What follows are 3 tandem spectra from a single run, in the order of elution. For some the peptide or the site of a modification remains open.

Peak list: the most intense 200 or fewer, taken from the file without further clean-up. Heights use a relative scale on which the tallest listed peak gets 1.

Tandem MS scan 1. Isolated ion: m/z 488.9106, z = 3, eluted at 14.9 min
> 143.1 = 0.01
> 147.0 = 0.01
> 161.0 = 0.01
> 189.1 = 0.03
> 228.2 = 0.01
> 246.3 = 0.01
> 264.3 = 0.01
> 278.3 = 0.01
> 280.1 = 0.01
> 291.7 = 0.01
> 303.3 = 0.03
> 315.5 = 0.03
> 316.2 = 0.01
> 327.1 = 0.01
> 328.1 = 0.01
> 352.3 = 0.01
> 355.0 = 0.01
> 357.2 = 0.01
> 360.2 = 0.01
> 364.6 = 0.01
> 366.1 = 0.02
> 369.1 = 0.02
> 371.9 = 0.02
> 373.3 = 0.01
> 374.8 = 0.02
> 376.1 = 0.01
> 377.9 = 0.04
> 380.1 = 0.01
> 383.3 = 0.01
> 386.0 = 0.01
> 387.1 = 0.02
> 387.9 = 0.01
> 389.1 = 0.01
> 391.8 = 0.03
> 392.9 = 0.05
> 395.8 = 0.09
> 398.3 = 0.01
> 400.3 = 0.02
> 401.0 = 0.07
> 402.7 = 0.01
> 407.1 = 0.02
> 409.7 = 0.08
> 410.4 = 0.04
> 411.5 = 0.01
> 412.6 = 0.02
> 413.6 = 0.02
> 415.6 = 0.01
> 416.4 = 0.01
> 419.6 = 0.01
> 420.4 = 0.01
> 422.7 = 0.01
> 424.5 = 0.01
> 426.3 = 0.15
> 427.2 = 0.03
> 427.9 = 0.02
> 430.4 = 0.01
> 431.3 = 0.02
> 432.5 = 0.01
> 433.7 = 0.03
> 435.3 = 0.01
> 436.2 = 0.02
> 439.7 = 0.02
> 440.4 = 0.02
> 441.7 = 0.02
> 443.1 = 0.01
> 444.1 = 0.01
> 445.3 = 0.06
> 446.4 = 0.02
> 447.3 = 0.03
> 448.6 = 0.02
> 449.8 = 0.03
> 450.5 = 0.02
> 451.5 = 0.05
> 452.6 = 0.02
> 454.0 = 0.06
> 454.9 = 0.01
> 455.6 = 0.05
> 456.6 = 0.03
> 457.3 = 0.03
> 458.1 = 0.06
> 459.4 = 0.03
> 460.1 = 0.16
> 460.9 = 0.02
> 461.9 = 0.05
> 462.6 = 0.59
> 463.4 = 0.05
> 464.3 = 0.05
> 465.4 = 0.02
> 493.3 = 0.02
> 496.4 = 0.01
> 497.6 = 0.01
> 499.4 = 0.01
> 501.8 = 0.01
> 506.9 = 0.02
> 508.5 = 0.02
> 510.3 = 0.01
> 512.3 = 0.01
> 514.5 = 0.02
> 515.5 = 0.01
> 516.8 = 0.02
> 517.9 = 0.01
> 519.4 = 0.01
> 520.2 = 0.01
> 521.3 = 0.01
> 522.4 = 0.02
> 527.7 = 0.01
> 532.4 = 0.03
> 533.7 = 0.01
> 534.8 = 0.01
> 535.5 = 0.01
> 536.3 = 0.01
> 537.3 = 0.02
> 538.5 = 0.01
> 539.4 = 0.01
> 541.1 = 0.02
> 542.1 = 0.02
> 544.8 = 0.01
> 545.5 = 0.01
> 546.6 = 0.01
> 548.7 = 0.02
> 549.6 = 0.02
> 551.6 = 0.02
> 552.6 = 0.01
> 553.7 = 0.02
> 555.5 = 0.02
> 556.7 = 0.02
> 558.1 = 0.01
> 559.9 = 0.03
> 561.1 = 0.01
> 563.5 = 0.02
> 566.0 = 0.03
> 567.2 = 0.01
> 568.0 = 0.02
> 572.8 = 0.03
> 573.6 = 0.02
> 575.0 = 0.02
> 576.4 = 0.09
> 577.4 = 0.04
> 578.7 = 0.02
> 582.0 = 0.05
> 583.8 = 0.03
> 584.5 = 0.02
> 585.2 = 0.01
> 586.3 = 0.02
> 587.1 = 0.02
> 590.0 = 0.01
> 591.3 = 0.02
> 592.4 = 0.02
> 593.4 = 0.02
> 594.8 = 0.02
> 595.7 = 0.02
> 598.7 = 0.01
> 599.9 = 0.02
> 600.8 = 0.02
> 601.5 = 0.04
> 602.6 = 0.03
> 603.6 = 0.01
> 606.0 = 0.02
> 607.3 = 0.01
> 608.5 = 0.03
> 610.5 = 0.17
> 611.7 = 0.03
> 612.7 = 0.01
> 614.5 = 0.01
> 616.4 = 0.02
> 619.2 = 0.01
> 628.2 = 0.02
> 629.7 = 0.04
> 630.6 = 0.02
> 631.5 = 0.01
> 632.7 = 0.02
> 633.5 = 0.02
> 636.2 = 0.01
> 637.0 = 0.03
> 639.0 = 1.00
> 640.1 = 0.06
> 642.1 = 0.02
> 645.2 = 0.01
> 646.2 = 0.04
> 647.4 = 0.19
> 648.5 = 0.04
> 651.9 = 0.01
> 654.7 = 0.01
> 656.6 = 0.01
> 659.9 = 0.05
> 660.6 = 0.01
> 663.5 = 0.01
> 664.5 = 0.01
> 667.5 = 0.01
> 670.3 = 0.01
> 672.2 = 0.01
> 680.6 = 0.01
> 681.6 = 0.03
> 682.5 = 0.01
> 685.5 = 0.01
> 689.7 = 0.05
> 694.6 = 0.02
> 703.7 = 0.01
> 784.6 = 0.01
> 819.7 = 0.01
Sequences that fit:
- STGGH(+57.02)ALHAGSEGVK (prob. 45%)
- STGGHALH(+57.02)AGSEGVK (prob. 20%)
- anything else (prob. 35%)
These differ only in where the modification sits.
What each peak is, assuming the first:
ion	m/z
b2	189.1
b8^2	409.7
y13^3	426.3
y14^3	460.1
y6	576.4
y6 M+1	577.4
y12^2 or b13^2	610.5
y13^2	639.0
y7	647.4
y7 M+1	648.5

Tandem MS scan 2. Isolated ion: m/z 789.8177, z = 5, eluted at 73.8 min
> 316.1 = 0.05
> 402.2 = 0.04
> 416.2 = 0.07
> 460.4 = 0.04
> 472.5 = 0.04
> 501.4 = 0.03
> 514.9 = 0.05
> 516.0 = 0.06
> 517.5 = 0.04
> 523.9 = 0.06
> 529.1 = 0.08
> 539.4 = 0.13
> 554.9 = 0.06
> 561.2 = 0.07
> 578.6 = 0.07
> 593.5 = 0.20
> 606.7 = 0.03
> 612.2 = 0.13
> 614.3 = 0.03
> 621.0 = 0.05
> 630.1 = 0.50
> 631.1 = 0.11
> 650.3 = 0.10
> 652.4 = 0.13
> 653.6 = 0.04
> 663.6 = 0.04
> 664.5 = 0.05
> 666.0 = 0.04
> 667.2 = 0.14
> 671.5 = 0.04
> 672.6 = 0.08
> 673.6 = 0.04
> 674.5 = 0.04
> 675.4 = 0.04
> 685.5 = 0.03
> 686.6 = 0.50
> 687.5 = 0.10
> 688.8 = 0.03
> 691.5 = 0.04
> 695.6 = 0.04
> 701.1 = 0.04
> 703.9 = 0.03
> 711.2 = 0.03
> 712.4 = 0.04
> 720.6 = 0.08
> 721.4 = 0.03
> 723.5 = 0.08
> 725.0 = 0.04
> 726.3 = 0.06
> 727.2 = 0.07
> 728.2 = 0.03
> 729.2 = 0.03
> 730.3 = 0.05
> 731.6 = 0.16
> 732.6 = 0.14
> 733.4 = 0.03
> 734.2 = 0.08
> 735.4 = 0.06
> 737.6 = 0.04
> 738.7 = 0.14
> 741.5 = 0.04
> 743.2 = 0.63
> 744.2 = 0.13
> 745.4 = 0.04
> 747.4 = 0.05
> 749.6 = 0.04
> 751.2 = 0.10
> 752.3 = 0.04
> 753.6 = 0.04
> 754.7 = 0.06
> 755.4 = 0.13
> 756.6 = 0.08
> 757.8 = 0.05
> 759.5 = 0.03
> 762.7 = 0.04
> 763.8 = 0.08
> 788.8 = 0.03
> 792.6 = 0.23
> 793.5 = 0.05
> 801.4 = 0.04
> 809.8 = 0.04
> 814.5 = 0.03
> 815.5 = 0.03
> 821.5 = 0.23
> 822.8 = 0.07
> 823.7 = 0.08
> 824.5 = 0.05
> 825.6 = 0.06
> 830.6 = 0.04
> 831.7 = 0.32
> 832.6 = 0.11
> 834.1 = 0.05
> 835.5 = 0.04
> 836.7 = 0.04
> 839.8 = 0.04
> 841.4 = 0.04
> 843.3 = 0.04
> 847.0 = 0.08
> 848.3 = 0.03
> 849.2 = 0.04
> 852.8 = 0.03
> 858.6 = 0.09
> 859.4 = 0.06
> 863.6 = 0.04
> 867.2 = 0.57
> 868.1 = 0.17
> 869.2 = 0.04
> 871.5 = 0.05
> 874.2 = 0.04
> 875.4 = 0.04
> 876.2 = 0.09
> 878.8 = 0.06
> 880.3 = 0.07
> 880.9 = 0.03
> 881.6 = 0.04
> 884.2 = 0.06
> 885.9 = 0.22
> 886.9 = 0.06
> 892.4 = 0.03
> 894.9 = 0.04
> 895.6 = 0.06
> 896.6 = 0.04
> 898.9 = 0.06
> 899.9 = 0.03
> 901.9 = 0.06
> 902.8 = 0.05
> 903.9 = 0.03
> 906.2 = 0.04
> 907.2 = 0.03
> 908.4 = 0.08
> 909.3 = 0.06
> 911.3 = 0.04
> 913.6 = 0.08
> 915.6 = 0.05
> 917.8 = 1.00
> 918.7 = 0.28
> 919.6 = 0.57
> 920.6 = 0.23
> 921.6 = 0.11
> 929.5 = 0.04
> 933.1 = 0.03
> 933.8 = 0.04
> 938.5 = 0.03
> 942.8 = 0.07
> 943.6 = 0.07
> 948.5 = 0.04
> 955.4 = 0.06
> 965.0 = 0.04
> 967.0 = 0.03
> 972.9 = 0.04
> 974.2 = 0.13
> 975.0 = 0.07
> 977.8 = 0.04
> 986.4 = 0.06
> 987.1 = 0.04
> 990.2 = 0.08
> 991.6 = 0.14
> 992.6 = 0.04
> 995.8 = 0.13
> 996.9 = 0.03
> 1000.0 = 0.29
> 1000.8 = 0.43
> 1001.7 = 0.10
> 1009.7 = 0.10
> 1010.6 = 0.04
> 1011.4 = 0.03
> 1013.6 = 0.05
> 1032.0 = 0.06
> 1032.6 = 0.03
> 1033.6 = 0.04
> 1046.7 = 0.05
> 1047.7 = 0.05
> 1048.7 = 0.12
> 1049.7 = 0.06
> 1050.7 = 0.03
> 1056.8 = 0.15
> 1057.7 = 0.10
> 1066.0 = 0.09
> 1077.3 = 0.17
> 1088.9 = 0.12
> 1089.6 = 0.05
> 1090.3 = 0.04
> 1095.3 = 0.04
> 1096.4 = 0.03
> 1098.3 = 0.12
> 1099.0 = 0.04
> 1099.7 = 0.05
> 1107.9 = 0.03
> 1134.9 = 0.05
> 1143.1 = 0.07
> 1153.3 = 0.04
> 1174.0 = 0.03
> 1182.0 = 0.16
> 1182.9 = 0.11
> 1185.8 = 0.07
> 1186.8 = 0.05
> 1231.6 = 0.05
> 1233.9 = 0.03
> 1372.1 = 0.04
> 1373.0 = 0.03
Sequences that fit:
- (+27.99)-TGELPHLRNPDILVGENDLTALSYLHEPAVLHNLR (prob. 35%)
- T(+27.99)GELPHLRNPDILVGENDLTALSYLHEPAVLHNLR (prob. 10%)
- anything else (prob. 55%)
These differ only in where the modification sits.
What each peak is, assuming the first:
ion	m/z
b3	316.1
y3	402.2
y4	539.4
y10^2	593.5
b11^2	630.1
y5	652.4
y5 M+1	653.6
b18^3	667.2
b12^2	686.6
y12^2	731.6
b20^3	738.7
b13^2	743.2
y6	751.2
y6 M+1	752.3
b14^2	792.6
y14^2	831.7
y15^2	867.2
y16^2	917.8
y8	919.6
y8 M+1	920.6
y17^2	974.2
b18^2	1000.0
b27^3	1009.7
y9	1048.7
y9 M+1	1049.7
b19^2	1056.8
y19^2	1088.9
b20-H2O^2	1098.3
y21^2 or b32^3	1182.0

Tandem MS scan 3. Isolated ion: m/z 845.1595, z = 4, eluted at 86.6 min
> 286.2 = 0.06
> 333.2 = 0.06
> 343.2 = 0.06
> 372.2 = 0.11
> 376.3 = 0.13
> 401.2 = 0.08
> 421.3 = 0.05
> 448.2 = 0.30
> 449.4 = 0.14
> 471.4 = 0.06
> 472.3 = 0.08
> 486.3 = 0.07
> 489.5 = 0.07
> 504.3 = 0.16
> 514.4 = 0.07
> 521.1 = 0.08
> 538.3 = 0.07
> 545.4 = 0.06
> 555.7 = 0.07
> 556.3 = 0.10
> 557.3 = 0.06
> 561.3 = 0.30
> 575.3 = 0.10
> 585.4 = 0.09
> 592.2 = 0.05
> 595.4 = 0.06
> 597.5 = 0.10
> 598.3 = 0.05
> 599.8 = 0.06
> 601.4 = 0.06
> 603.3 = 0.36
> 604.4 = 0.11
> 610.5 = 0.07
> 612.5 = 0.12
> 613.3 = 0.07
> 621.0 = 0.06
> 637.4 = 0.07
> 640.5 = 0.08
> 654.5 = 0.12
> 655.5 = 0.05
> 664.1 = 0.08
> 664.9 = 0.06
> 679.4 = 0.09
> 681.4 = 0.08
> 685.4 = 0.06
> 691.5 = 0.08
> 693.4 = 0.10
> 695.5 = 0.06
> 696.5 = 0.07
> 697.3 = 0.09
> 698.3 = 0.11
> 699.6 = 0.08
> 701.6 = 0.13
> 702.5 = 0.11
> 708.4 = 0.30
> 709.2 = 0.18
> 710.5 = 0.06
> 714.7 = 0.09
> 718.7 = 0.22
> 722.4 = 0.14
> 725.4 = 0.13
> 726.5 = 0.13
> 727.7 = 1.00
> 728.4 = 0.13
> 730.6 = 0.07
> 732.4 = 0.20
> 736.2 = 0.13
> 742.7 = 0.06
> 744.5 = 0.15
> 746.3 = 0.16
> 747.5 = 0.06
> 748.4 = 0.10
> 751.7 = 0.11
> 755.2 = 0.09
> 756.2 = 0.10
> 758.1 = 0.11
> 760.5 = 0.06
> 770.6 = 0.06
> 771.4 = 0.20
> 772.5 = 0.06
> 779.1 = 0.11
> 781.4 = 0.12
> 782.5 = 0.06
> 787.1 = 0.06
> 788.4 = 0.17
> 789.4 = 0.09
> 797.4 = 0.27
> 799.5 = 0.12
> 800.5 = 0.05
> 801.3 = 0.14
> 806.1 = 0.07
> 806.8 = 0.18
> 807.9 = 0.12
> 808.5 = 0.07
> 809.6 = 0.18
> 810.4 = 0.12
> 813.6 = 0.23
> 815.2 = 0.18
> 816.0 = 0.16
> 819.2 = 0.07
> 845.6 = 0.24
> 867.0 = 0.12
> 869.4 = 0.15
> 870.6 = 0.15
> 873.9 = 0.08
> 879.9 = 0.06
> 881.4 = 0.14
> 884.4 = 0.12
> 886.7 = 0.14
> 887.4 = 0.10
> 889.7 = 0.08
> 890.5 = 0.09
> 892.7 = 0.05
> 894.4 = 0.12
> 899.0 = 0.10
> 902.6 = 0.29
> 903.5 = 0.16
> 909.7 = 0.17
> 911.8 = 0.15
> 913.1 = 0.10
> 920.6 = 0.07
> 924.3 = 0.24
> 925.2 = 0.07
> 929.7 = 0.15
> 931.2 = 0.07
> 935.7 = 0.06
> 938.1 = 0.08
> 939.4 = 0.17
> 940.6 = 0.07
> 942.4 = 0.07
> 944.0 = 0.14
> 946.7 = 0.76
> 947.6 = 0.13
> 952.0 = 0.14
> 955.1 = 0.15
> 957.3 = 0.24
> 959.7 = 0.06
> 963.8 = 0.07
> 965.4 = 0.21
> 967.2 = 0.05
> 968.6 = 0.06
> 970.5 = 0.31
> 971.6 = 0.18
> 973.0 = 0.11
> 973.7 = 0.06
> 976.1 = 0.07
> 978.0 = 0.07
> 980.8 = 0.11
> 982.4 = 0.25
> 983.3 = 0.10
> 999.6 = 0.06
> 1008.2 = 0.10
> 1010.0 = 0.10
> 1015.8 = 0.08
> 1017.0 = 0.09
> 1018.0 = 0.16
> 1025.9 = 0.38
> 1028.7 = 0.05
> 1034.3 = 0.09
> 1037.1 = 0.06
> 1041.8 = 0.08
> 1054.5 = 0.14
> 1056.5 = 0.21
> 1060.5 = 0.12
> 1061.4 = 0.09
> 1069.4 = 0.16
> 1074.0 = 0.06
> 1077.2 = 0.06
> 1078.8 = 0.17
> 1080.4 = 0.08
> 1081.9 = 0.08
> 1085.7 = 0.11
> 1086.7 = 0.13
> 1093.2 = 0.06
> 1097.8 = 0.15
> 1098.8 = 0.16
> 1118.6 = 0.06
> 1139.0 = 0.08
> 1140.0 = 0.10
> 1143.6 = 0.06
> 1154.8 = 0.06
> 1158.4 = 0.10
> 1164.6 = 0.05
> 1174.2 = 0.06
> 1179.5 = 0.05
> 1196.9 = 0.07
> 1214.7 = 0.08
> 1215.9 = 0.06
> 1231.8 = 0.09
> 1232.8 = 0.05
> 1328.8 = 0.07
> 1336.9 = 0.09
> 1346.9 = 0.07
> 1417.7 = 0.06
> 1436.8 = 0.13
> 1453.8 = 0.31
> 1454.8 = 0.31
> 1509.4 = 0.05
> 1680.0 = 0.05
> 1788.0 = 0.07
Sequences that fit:
- (+27.99)-FAEQVEVAIEALSANVPQPFEENEFIDASR (prob. 40%)
- anything else (prob. 60%)
What each peak is:
ion	m/z
y3	333.2
y4	448.2
b4-H2O	486.3
b4	504.3
y5	561.3
a5	575.3
b5	603.3
b5 M+1	604.4
y6	708.4
y6 M+1	709.2
y12^2	727.7
b6	732.4
b8-H2O	884.4
y15^2	889.7
b17^2	899.0
y16^2	946.7
y18^2	1025.9
y9	1080.4
b12	1328.8
y12	1453.8
y12 M+1	1454.8

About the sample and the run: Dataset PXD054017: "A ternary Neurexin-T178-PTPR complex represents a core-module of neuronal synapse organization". The study's record names Mus musculus and Rattus norvegicus. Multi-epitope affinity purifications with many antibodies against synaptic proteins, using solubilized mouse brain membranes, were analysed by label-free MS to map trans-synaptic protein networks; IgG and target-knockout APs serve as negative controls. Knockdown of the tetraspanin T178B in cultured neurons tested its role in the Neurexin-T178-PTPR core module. Sample conditions: material: brain membrane fraction; treatment: affinity purification with anti-RTN4R; method: Orbitrap Elite, CID top10. The protease here was trypsin. Fragment m/z values are accurate only to about 0.5.